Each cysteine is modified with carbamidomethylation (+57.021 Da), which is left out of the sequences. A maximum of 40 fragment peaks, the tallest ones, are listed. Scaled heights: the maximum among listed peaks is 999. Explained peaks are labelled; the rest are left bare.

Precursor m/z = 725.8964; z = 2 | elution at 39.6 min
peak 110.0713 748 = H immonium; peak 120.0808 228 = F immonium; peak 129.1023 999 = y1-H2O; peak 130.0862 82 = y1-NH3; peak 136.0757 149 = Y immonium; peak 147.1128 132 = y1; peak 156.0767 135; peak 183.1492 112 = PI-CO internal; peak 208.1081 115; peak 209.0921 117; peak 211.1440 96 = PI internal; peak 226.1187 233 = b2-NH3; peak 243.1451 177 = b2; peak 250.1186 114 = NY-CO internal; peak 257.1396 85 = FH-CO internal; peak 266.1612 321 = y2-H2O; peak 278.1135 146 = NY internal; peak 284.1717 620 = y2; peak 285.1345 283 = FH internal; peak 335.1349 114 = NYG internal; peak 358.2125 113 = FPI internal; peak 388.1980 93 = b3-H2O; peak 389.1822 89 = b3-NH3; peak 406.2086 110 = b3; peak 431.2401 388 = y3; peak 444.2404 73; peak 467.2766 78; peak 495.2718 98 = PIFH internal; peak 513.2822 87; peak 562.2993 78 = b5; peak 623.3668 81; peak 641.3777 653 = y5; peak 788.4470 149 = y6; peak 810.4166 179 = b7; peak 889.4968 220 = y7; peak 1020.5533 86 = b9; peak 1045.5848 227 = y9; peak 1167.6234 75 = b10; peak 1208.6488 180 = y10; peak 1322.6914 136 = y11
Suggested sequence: KNYGVTFPIFHK, 99%
Modifications: none
Molecular formula: C71H103N17O16
Theoretical neutral mass: 1449.7769 Da
Matched intensity: 92%
Source protein: Probable glutathione peroxidase 8 (GPX8, Q8TED1)
Protein's organism: Homo sapiens
Residues the ladder does not order: G4-V5, P8-I9

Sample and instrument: The sample under study is from Homo sapiens. Sample details: clinical group: histologically normal; time: fetal; material: testis; extract: SDS-PAGE gel protein fractionation; method: gel fractionation, LTQ Orbitrap Velos; fraction: 21. Protein digestion was performed with trypsin. The technique used to fragment the peptides was HCD.